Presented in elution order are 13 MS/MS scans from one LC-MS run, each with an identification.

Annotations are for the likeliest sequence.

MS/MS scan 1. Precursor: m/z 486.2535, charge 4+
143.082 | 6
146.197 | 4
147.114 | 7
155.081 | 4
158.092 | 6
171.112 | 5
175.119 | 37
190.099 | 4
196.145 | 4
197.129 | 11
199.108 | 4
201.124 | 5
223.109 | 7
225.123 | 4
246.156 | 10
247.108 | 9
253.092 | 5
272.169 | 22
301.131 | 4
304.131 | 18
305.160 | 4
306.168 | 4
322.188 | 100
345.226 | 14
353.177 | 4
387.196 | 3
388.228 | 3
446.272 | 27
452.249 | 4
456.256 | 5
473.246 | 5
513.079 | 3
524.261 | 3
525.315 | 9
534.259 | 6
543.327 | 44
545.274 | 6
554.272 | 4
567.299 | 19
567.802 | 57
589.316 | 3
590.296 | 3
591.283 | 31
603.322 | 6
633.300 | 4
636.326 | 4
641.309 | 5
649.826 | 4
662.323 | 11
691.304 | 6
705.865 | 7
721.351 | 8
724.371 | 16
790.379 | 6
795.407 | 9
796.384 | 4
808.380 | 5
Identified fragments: y1 +R (175.119) | y2 +A (246.156) | y3 +V (345.226) | y4 +T (446.272) | y5 +P (543.327) | y5^2+ (272.169) | b11^2+ (649.826) | y1-17 (158.092) | y5-18 (525.315) | b2-17 (225.123) | b3-18 (353.177) | b4-18 (452.249) | b5-18 (589.316) | b5-17 (590.296) | b11-17^2+ (641.309) | b14-18^2+ (790.379)
Proposed sequence: QLEVHHTHTTNTPTVAR (90%)
Modifications: none
Formula: C82H132N28O27
Error: +1.7 ppm
Backbone bonds with an ion: 6 of 16
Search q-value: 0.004
Residues whose order the peaks leave open: Q1-N11

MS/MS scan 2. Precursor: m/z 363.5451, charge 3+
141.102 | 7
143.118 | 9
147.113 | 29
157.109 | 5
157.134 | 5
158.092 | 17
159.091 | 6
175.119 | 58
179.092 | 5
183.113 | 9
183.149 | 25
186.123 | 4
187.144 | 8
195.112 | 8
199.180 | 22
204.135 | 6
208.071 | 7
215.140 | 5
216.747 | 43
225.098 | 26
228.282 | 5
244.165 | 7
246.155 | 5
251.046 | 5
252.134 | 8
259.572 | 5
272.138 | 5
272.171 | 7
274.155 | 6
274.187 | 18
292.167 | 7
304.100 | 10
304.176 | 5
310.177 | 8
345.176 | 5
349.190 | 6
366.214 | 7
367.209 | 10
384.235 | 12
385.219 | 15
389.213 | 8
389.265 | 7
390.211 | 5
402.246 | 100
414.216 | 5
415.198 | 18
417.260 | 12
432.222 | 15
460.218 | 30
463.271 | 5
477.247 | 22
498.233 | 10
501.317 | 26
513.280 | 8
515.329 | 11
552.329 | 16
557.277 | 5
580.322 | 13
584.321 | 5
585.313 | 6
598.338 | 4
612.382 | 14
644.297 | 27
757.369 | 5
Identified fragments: y1 +R (175.119) | y2 +V (274.187) | y3 +Q (402.246) | y4 +I (515.329) | y5 +P (612.382) | b2 +KY (292.167) | b3 +G (349.190) | b4 +Q (477.247) | y1-18 (157.109) | y1-17 (158.092) | y3-18 (384.235) | y3-17 (385.219) | b2-18 (274.155) | b4-17 (460.218) | b5-17 (557.277)
Proposed sequence: KYGQPIQVR (99%)
Modifications: none
Formula: C49H81N15O13
Error: -0.3 ppm
Backbone bonds with an ion: 7 of 8
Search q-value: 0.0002
Residues whose order the peaks leave open: K1-Y2

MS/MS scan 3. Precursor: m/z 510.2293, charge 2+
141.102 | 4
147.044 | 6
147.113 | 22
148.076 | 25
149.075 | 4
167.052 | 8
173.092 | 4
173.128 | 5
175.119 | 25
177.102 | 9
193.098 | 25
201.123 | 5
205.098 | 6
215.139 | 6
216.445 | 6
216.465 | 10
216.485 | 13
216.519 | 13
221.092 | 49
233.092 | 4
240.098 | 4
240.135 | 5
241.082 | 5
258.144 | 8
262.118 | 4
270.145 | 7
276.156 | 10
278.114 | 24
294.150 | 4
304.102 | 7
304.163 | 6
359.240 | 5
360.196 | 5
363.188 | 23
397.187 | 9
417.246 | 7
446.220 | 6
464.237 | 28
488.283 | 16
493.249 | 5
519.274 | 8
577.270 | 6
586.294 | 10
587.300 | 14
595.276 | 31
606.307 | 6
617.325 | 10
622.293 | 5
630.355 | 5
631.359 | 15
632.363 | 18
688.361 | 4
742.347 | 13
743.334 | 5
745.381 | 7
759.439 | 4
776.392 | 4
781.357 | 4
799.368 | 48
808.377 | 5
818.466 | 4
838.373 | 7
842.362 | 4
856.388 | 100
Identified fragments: y1 +K (147.113) | y2 +E (276.156) | y3 +S (363.188) | y4 +T (464.237) | y5 +M (595.276) | y6 +F (742.347) | y7 +G (799.368) | y8 +G (856.388) | b2 +YG (221.092) | b3 +G (278.114) | y2-18 (258.144) | y4-18 (446.220) | y5-18 (577.270) | y7-18 (781.357) | y8-18 (838.373) | a2 (193.098) | int GF-28 (177.102) | int GF (205.098) | int GGF (262.118)
Proposed sequence: YGGFMTSEK (99%)
Modifications: none
Formula: C45H66N10O15S
Error: +1.0 ppm
Backbone bonds with an ion: 8 of 8
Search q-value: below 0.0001
Residues whose order the peaks leave open: none
Apparently also in the isolation window: VGGHAAEYGAEALER (3+), giving y1 (175.119) | y2 (304.163) | y3 (417.246) | y4 (488.283) | b6 (493.249) | y5 (617.325) | b7 (622.293) | y6 (688.361) | y7 (745.381)

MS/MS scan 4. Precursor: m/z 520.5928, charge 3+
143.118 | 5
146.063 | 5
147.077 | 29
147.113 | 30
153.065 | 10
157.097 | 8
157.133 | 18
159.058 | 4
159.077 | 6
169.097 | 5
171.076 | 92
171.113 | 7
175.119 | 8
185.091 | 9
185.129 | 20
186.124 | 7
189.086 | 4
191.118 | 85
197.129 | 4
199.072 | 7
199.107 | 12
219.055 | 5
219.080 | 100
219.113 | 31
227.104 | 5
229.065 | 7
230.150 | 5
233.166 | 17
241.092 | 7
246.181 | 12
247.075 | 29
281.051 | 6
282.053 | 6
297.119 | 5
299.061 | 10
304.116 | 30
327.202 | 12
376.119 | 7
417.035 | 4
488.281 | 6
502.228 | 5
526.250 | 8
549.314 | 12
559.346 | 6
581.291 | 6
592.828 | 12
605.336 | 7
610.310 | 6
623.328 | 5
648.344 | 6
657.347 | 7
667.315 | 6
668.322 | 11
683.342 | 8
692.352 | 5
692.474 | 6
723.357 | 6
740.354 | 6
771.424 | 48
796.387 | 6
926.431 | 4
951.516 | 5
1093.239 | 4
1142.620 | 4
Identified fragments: y1 +K (147.113) | y2 +V (246.181) | y5 +EAL (559.346) | y7 +PD (771.424) | y10^2+ +PTK (549.314) | y11^2+ +S (592.828) | y12^2+ +E (657.347) | b2 +DM (247.075) | b3 +E (376.119) | y12-18^2+ (648.344) | b2-18 (229.065) | a2 (219.080) | int PTK (327.202) | int PDEAL (526.250) | int PTKPDE (668.322)
Proposed sequence: DMESPTKPDEALVK (99%)
Modifications: none
Formula: C66H110N16O25S
Error: +1.1 ppm
Backbone bonds with an ion: 7 of 13
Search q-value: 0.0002
Residues whose order the peaks leave open: D1-M2, P5-K7, P8-D9, E10-L12

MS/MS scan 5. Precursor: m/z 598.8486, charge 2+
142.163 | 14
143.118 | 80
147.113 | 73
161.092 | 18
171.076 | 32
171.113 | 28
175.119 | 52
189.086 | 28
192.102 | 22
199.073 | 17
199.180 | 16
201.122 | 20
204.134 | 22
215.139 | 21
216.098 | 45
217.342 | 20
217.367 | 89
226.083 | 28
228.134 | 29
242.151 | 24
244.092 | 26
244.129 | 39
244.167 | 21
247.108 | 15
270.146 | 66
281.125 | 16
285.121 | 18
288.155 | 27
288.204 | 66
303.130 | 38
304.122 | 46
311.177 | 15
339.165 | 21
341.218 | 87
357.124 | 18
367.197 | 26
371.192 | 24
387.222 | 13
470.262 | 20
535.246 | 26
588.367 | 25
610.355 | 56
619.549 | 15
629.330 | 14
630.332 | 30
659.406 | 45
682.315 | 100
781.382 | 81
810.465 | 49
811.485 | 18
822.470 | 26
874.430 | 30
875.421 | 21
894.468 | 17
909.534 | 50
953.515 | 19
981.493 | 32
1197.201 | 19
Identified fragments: y1 +K (147.113) | y2 +P (244.167) | y3 +P (341.218) | y6 +PTA (610.355) | y8 +TV (810.465) | y9 +V (909.534) | b2 +TS (189.086) | b3 +V (288.155) | b4 +V (387.222) | b10 (953.515) | b2-18 (171.076) | b3-18 (270.146) | b5-18 (470.262) | a2 (161.092) | int PTAP (367.197)
Proposed sequence: TSVVTVPTAPPK (99%)
Modifications: none
Formula: C54H93N13O17
Error: +1.2 ppm
Backbone bonds with an ion: 7 of 11
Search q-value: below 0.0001
Residues whose order the peaks leave open: T1-S2, T5-V6, P7-A9

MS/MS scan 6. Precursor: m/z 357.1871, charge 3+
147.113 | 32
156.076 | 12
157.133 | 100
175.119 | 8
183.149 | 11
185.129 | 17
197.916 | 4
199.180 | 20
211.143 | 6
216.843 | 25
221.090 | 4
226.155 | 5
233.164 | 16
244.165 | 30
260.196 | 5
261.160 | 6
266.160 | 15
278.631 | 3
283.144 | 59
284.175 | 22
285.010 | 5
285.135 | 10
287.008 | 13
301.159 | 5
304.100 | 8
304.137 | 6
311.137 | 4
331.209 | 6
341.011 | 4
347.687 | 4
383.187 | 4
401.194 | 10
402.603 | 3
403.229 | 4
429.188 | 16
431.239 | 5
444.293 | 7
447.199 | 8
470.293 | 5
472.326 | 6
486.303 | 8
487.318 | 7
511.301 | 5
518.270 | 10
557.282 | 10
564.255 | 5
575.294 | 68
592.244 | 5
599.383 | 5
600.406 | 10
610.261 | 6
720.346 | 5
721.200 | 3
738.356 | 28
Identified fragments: y1 +K (147.113) | y2 +H (284.175) | y3 +F (431.239) | y4 +S (518.270) | y5 +G (575.294) | y6 +Y (738.356) | b2 +AL (185.129) | y2-18 (266.160) | y5-18 (557.282) | y6-18 (720.346) | a2 (157.133) | int YG (221.090) | int LF-28 (233.164) | int LF (261.160) | int FY-28 (283.144) | int FH (285.135) | int FY (311.137) | int GSFH (429.188)
Proposed sequence: ALFYGSFHK (99%)
Modifications: none
Formula: C53H72N12O12
Error: +0.2 ppm
Backbone bonds with an ion: 7 of 8
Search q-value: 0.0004
Residues whose order the peaks leave open: A1-L2

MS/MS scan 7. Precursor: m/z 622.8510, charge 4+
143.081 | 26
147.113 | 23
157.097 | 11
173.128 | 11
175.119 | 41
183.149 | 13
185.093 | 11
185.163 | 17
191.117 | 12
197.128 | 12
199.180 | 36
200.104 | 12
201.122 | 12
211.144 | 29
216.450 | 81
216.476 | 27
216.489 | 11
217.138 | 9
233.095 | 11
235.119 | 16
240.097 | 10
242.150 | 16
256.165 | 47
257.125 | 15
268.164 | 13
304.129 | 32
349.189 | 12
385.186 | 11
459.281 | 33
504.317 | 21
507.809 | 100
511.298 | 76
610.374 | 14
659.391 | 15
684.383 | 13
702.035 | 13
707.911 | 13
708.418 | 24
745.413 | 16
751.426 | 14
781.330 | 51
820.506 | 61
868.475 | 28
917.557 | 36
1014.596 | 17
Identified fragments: y1 +R (175.119) | y12^2+ (659.391) | y13^2+ +P (707.911) | y14^2+ +S (751.426) | y16^2+ +PH (868.475) | b2 +AA (143.081) | b3 +L (256.165)
Proposed sequence: AALLQQQPHSPPPPLRPSPVTTR (90%)
Modifications: none
Formula: C111H182N34O31
Error: +1.6 ppm
Backbone bonds with an ion: 7 of 22
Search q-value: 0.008
Residues whose order the peaks leave open: L4-Q7, P8-H9, P12-T22

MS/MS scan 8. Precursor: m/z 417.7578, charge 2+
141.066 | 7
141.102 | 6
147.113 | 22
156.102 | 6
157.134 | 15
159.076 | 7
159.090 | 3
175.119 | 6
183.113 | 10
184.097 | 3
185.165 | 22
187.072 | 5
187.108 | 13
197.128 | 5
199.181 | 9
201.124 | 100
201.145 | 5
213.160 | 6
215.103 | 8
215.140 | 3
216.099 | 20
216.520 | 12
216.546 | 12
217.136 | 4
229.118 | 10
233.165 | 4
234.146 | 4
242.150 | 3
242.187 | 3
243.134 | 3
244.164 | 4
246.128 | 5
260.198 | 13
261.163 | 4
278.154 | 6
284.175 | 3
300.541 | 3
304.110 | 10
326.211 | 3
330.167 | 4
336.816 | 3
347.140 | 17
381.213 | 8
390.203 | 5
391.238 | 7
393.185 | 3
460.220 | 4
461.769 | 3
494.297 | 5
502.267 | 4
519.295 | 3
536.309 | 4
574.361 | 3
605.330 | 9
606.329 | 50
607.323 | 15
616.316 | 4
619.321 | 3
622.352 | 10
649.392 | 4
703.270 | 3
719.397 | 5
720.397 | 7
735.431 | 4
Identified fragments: y1 +K (147.113) | y2 +S (234.146) | y3 +F (381.213) | y4 +I (494.297) | y5 +Q (622.352) | y6 +L (735.431) | b2 +VL (213.160) | y5-17 (605.330) | a2 (185.165)
Proposed sequence: VLQIFSK (98%)
Modifications: none
Formula: C40H67N9O10
Error: -0.1 ppm
Backbone bonds with an ion: 6 of 6
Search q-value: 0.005
Residues whose order the peaks leave open: none

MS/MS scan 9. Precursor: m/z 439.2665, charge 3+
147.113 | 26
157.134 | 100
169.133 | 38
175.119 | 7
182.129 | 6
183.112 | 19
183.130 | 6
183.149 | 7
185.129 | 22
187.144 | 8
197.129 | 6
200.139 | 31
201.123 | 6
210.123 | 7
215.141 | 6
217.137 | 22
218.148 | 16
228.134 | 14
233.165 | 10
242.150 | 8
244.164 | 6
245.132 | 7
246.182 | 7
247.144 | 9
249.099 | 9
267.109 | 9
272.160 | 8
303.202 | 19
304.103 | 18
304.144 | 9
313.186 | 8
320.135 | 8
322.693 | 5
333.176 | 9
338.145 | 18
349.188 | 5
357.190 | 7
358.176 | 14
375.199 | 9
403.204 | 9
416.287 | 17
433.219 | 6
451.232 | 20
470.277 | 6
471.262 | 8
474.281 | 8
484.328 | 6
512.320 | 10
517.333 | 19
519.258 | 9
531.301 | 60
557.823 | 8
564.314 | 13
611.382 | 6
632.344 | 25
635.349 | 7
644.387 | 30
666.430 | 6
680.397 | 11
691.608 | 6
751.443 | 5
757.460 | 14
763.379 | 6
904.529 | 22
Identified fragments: y1 +K (147.113) | y4 +GNR (474.281) | y5 +G (531.301) | y6 +L (644.387) | y6^2+ (322.693) | y7 +L (757.460) | y8 +F (904.529) | b2 +AI (185.129) | b3 +Q (313.186) | y10-17^2+ (557.823) | a2 (157.134) | int LGG (228.134)
Proposed sequence: AIQVFLLGGNRK (99%)
Modifications: none
Formula: C60H102N18O15
Error: +0.4 ppm
Backbone bonds with an ion: 8 of 11
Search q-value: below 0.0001
Residues whose order the peaks leave open: A1-I2, G9-R11
Apparently also in the isolation window: EHALLAYTLGVK (3+), giving y2 (246.182) | b2 (267.109) | y3 (303.202) | b3 (338.145) | y4 (416.287) | b4 (451.232) | y5 (517.333) | b5 (564.314) | b6 (635.349) | y6 (680.397)

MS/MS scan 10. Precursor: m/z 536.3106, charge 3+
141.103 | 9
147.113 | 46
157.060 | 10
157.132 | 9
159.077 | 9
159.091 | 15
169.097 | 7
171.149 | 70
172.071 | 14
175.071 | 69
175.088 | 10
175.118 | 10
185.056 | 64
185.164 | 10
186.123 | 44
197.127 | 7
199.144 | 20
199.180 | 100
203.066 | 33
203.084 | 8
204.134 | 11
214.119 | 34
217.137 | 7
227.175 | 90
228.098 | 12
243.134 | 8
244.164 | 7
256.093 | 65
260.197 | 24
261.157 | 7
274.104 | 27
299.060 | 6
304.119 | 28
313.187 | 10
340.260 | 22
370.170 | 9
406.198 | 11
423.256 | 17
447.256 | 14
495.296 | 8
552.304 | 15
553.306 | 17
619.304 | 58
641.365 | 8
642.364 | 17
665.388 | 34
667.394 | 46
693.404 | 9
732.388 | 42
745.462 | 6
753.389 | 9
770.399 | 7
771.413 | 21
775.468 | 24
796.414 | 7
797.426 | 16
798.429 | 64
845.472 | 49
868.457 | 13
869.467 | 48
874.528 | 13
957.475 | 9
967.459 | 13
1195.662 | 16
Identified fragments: y1 +K (147.113) | y7 (775.468) | y8 +V (874.528) | y11 +SSF (1195.662) | b2 +VV (199.144) | b3 +N (313.187) | a2 (171.149)
Proposed sequence: VVNVSSFVSVNSLKK (90%)
Modifications: none
Formula: C72H123N19O22
Error: +0.6 ppm
Backbone bonds with an ion: 6 of 14
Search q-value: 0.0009
Residues whose order the peaks leave open: S5-F7, S9-K14
Apparently also in the isolation window: DSAMLEYLK (2+), giving b2 (203.066) | y2 (260.197) | b3 (274.104) | y3 (423.256) | y4 (552.304) | y5 (665.388)

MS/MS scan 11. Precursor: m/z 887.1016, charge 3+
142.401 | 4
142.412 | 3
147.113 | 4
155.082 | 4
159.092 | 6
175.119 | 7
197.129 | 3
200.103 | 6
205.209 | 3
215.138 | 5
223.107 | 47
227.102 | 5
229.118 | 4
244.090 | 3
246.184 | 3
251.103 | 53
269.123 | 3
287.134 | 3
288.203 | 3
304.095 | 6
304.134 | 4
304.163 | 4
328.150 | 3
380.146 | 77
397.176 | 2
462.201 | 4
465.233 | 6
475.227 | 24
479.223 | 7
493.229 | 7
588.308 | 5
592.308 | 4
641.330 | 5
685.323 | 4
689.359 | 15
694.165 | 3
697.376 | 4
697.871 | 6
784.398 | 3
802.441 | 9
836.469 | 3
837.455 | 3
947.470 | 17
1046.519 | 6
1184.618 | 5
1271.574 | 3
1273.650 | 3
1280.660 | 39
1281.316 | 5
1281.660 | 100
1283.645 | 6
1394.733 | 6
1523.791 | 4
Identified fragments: y1 +R (175.119) | y2 +L (288.203) | y6 (784.398) | y8 +VY (1046.519) | y10 +NL (1273.650) | b2 +QA (200.103) | b3 +S (287.134) | b3-18 (269.123)
Proposed sequence: QASPETSVSLNGSQNLVYETEHLR (90%)
Modifications: none
Formula: C112H179N33O42
Error: -2.1 ppm
Backbone bonds with an ion: 7 of 23
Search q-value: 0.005
Residues whose order the peaks leave open: Q1-A2, P4-Q14, N15-L16, V17-Y18, E19-H22

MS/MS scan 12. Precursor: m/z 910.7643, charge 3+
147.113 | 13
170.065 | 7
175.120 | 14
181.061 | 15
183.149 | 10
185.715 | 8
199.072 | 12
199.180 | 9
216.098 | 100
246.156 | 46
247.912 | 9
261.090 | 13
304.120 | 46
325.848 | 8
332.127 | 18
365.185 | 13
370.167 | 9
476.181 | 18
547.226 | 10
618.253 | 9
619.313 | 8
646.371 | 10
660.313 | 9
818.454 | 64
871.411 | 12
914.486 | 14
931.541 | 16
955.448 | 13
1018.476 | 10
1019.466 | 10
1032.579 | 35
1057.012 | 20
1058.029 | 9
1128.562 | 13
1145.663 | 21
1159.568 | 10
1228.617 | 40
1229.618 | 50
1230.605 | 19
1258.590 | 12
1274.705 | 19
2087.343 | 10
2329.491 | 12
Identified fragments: y1 +R (175.120) | y2 +A (246.156) | y9 (1018.476) | y11 +PI (1228.617) | y20^2+ (1057.012) | b2 +SQ (216.098) | b4 +ME (476.181) | b5 +A (547.226) | b6 +A (618.253) | b2-17 (199.072) | b10-17 (1019.466) | int MEA (332.127) | y11 13C (1229.618)
Proposed sequence: SQMEAAGFTISGANHPIC[+57.0215]PVMLGDAR (90%)
Modifications: carbamidomethylation on C18
Formula: C115H184N34O37S3
Error: -0.5 ppm
Backbone bonds with an ion: 8 of 25
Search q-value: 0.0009
Residues whose order the peaks leave open: S1-Q2, M3-E4, G7-H15, P16-I17, C18-D24

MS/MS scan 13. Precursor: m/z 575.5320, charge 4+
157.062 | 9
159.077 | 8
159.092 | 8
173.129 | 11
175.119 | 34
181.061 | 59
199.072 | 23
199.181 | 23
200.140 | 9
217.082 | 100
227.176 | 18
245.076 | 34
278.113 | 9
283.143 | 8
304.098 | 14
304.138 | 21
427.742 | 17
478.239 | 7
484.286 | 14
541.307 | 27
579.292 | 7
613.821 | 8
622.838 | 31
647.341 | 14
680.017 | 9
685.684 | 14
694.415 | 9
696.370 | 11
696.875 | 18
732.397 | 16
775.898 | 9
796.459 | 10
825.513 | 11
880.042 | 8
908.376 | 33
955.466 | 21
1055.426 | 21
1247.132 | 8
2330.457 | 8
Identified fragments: y1 +R (175.119) | y6^2+ (427.742) | y7^2+ +L (484.286) | y8^2+ +N (541.307) | y9^2+ +Y (622.838) | y10^2+ +F (696.370) | y15^3+ (647.341) | y16^3+ +D (685.684) | b2 +DE (245.076) | b8 (908.376) | a2 (217.082) | int SA (159.077) | int LL-28 (199.181) | int LL (227.176) | int YN (278.113) | int ARYS (478.239) | y10^2+ 13C (696.875)
Proposed sequence: DEDARYSAFYNLLHC[+57.0215]LRR (90%)
Modifications: carbamidomethylation on C15
Formula: C100H151N31O30S
Error: +1.1 ppm
Backbone bonds with an ion: 8 of 17
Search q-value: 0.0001
Residues whose order the peaks leave open: D1-E2, A4-A8, L13-R17

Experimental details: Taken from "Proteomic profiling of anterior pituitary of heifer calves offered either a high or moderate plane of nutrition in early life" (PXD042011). Taxonomy: Bos taurus. Sample conditions: material: anterior pituitary; time: 21 weeks of age. Protease used: trypsin. Mass spectrometer Q Exactive HF, fragmentation HCD.